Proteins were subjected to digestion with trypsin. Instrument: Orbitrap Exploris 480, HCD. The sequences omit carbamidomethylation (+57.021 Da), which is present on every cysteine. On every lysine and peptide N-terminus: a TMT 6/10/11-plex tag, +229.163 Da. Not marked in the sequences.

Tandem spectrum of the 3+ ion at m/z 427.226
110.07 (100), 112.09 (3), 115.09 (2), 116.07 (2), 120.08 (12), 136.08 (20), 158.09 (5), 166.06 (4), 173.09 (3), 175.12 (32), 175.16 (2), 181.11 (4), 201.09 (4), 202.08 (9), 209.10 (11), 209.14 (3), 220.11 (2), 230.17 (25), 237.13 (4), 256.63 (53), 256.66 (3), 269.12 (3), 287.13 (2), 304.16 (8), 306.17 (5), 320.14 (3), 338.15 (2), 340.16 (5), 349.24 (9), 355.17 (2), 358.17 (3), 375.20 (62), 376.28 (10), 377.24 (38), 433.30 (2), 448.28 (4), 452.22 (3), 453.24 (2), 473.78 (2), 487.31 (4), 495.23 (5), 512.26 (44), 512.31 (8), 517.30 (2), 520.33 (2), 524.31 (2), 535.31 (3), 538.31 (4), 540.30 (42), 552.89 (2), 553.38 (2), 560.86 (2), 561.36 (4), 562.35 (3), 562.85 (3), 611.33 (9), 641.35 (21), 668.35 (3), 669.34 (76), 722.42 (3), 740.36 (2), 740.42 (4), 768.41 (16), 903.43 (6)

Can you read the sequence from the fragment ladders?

Since the precursor at m/z 427.226 has charge 3+, its neutral mass is 1278.656 Da.

y series, read from the C-terminus, beginning at water plus a proton (19.018):
y1 175.12: +156.10 = R
y2 304.16: +129.04 = E
y3 375.20: +71.04 = A
y4 512.26: +137.06 = H
y5 611.33: +99.07 = V
y6 740.36: +129.03 = E
y7 903.43: +163.07 = Y
Whole peptide (MH+) minus the last y ion: 376.23 = F with the terminal +229.16

b ions read from the N-terminal end; the starting point is a proton (1.007):
b1 377.24: +376.23 = F with the terminal +229.16
b2 540.30: +163.06 = Y
b3 669.34: +129.04 = E
b4 768.41: +99.07 = V

The peptide that matches is FYEVHAER, with a calculated mass of 1278.656 Da.

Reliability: very strong, 99%
Ion assignments: imm(H) at 110.07 | imm(R-17) at 112.09 | imm(F) at 120.08 | imm(Y) at 136.08 | y1-17 at 158.09 | int AE-28 at 173.09 | y1 at 175.12 | int HA-28 at 181.11 | int AE at 201.09 | int HA at 209.10 | int VH-28 at 209.14 | whole tag at 230.17 | int VH at 237.13 | y4(2+) at 256.63 | y2-17 at 287.13 | y2 at 304.16 | y5(2+) at 306.17 | int HAE-18 at 320.14 | int HAE at 338.15 | a1 at 349.24 | y3-17 at 358.17 | y3 at 375.20 | b1 at 377.24 | y7(2+) at 452.22 | b5(2+) at 453.24 | y4-17 at 495.23 | y4 at 512.26 | a2 at 512.31 | b2 at 540.30 | y5 at 611.33 | a3 at 641.35 | b3 at 669.34 | y6 at 740.36 | a4 at 740.42 | b4 at 768.41 | y7 at 903.43